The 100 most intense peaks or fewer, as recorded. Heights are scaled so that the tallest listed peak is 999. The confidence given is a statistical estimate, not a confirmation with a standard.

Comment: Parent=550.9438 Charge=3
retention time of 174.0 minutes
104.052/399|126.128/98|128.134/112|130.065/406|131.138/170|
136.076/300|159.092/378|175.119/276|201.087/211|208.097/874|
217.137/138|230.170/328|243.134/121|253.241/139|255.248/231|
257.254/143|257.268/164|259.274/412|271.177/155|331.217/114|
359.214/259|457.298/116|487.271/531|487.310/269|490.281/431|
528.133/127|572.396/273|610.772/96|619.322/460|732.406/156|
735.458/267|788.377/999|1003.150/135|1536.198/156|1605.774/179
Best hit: [+229.1629]-EQWDMLEAMIR (0.99)
Modifications: a TMT 6/10/11-plex tag on the N-terminus
Formula: C69[13C]4H116N17[15N]O21S2
Calculated mass: 1649.8108 Da
Explained intensity: 54%
Bonds covered: 7 of 10
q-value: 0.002
Protein's organism: Mytilus galloprovincialis
Observed mass: 1649.810 Da
Residues whose order the peaks leave open: W3-D4, A8-I10
Peaks accounted for: 175.119 [y1 +R], 490.281 [y4 +AMI], 619.322 [y5 +E], 732.406 [y6 +L], 359.214 [b1 +[+229.1629]-E], 487.271 [b2 +Q], 788.377 [b4 +WD], 271.177 [y2-NH3], 331.217 [a1], 201.087 [internal-EA], 243.134 [internal-LE], 104.052 [Imm-M], 159.092 [Imm-W], 230.170 [intact tag], 126.128 [tag reporter], 128.134 [tag reporter], 131.138 [tag reporter]

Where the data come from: Sample from Mytilus galloprovincialis. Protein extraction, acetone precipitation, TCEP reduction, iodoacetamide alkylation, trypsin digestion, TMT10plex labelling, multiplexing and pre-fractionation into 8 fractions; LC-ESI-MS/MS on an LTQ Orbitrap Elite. Proteins were proteolysed with trypsin. MS/MS acquired on LTQ Orbitrap Elite.